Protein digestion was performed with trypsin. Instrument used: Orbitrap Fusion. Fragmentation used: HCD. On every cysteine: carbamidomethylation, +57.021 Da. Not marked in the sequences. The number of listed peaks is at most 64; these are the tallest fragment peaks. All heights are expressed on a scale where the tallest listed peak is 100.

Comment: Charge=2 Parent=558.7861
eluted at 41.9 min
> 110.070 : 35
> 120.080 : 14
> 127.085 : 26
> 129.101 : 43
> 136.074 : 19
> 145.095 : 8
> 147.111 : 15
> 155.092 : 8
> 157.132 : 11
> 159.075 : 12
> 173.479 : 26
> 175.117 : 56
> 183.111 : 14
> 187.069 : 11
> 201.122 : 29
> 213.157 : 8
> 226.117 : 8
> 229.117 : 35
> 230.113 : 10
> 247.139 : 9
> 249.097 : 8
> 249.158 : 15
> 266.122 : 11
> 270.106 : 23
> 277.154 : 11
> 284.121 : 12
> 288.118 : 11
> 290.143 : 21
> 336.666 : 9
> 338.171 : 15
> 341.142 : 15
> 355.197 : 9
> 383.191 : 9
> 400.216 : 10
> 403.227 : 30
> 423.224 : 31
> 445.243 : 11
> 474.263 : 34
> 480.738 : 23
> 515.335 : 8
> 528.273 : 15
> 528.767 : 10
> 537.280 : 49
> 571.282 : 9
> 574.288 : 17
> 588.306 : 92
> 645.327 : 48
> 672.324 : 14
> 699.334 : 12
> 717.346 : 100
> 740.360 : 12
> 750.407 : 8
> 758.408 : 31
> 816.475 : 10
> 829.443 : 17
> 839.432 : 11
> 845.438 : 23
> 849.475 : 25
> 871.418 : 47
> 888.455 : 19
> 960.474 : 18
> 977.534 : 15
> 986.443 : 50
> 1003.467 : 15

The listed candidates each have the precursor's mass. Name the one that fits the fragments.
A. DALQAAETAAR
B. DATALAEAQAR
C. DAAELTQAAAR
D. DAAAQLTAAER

B - DATALAEAQAR.

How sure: 0.99
Assignments: 159.08 a2, 175.12 y1, 187.07 b2, 270.11 b3-H2O, 288.12 b3, 341.14 b4-H2O, 445.24 y4, 574.29 y5, 645.33 y6, 672.32 b7, 758.41 y7, 829.44 y8, 871.42 b9